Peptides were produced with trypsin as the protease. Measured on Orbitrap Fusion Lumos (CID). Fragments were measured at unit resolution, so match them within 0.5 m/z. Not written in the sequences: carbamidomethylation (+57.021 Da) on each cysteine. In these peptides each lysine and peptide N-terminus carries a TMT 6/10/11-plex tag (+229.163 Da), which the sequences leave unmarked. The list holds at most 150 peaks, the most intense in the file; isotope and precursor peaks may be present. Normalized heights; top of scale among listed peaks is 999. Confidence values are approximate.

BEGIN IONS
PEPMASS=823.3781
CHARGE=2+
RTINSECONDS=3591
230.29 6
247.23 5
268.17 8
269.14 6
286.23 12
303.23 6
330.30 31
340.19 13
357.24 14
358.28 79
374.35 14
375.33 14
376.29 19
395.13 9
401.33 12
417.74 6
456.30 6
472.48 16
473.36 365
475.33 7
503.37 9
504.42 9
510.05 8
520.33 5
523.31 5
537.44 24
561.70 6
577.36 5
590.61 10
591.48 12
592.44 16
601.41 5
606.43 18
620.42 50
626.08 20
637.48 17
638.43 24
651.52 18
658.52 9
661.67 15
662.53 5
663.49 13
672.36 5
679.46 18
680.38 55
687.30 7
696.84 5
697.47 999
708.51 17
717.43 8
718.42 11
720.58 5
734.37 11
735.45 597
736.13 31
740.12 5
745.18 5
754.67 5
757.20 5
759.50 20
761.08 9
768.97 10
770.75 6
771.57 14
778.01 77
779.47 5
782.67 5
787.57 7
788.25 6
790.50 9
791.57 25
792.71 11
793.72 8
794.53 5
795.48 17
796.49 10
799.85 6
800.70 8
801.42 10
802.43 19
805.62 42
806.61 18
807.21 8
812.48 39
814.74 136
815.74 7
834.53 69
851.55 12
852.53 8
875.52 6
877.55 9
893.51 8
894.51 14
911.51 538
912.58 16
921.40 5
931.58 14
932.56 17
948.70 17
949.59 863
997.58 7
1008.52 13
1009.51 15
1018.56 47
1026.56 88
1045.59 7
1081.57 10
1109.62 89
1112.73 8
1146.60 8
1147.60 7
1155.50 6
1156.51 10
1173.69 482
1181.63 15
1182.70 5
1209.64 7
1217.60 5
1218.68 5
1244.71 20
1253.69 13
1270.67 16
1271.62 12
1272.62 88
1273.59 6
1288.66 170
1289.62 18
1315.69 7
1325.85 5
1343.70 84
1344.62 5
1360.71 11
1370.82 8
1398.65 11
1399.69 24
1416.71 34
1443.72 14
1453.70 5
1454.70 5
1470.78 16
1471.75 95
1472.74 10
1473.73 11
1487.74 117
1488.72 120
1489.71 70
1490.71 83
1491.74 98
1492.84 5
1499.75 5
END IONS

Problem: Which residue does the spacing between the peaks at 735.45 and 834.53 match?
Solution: Difference 99.08, in line with valine (V) (residue mass 99.07).

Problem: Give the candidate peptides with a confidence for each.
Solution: QDFDVDCYAQR - very strong, 99%

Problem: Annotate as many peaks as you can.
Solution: y5 at 697.47, b6 at 949.59, b4 at 735.45, y7 at 911.51, y9 at 1173.69, b2 at 473.36, y10 at 1288.66, precursor-H2O++ at 814.74, b10 at 1471.75, b7 at 1109.62, b8 at 1272.62, y8 at 1026.56, b9 at 1343.70, b1 at 358.28, b5 at 834.53, y5-NH3 at 680.38, b3 at 620.42, y6 at 812.48, a1 at 330.30, y4 at 537.44, y10 M+1 at 1289.62, y7 M+1 at 912.58, b10 M+1 at 1472.74, b8 M+1 at 1273.59, b9 M+1 at 1344.62

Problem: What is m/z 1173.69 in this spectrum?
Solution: mz=1173.69; ion=y9; description=the last 9 residues (FDVDCYAQR), charge 1+

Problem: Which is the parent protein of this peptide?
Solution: Rap guanine nucleotide exchange factor 1 (RAPGEF1, Q13905), residues 322 to 332.

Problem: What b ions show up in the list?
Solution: b1, b2, b3, b4, b5, b6, b7, b8, b9 and b10.